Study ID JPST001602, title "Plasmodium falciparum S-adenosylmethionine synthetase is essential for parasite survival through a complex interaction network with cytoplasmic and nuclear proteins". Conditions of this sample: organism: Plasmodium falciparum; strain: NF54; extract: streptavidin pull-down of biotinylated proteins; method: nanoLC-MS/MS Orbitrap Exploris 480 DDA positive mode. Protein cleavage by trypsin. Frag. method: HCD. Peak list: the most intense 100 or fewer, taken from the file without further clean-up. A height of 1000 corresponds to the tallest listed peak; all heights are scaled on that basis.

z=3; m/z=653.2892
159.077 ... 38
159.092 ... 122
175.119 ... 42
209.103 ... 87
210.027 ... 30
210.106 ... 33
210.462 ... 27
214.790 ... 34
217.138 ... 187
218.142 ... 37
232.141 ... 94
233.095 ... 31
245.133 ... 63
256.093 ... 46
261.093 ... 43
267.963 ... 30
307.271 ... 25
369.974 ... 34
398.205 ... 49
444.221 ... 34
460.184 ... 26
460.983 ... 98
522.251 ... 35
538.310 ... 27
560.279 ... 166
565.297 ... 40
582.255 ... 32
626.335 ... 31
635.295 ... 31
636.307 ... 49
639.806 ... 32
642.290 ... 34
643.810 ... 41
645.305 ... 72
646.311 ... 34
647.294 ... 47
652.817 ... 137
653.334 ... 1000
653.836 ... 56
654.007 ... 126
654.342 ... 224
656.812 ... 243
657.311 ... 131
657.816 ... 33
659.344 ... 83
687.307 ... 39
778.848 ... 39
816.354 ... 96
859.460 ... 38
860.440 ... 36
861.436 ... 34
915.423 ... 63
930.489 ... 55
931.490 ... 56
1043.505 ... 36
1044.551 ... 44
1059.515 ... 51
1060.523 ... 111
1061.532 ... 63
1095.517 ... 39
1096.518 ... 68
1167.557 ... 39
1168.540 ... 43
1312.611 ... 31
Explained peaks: 159.077 (b2), 159.092 (imm(W)), 175.119 (y1), 232.141 (y2), 256.093 (b3-H2O), 398.205 (PGDK internal), 444.221 (y4), 647.294 (p-H2O³⁺), 656.812 (y12²⁺), 657.311 (y12²⁺ 13C), 657.816 (y12²⁺ 13C2), 687.307 (y6), 816.354 (y7), 915.423 (y8), 1043.505 (y9), 1312.611 (y12)
Proposed sequence: ASDEGWPGDKVEENPDGR
Match probability: 0.99
Alternative assignments: nothing close
Molecular formula: C81H120N24O33
Monoisotopic mass: 1956.8450 Da
Mass error: +0.4 ppm
Explained intensity: 23%
Backbone bonds with an ion: 9 of 17
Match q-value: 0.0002
Stretches of unproven order: A1-S2, D3-W6, P7-D9, E13-N14, P15-D16